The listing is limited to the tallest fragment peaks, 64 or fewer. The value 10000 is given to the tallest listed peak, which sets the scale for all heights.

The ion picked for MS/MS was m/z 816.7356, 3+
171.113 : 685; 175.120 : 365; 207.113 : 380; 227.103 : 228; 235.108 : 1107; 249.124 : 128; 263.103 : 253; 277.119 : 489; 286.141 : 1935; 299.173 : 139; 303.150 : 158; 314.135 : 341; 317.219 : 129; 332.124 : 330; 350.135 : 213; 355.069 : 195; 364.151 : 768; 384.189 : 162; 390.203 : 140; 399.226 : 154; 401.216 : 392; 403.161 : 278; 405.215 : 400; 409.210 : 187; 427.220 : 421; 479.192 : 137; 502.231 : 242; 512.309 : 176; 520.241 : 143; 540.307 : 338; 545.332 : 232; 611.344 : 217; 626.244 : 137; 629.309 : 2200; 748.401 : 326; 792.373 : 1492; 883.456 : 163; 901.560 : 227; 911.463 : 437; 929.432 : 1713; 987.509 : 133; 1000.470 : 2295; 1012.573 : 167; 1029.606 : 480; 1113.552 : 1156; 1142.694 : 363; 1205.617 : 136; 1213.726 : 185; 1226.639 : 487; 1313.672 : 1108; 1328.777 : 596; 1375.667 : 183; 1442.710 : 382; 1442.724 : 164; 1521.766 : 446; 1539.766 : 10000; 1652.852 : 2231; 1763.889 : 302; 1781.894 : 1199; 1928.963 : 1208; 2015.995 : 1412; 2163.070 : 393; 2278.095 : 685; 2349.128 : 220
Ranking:
* VADFSFELPESLIAHYPMPER	firm
Modified residues: none
Chemical formula: C113H166N26O33S
Theoretical neutral mass: 2447.1831 Da
Error: +0.8 ppm
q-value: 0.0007
From protein: S-adenosylmethionine:tRNA ribosyltransferase-isomerase (queA, A0A330G887)
Protein's organism: Enterobacter cloacae
Measured neutral mass: 2447.185 Da
Labelled peaks:
ion	m/z
b2	171.113
y1	175.120
int. FS-CO	207.113
int. PE	227.103
int. FS	235.108
int. FE-CO	249.124
int. DF	263.103
int. FE	277.119
b3	286.141
int. PES	314.135
int. DFS-H2O	332.124
int. DFS	350.135
int. SFE	364.151
y3-NH3	384.189
int. FEL	390.203
y3	401.216
int. LPES	427.220
b5-H2O	502.231
b5	520.241
int. PESLI	540.307
int. PESLIA	611.344
y5	629.309
y6	792.373
y7	929.432
y8	1000.470
y9	1113.552
y10	1226.639
y11	1313.672
y12	1442.710
y13-H2O	1521.766
y13	1539.766
y14	1652.852
y15-H2O	1763.889
y15	1781.894
y16	1928.963
y17	2015.995
y18	2163.070
y19	2278.095
y20	2349.128

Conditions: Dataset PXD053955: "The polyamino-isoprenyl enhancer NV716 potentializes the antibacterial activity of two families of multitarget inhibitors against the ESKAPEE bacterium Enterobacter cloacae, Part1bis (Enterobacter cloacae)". The specimen is from Enterobacter cloacae. Digestion: trypsin. Analysis was carried out on Q Exactive Plus. Note that fragments of known charge are reported as if singly charged.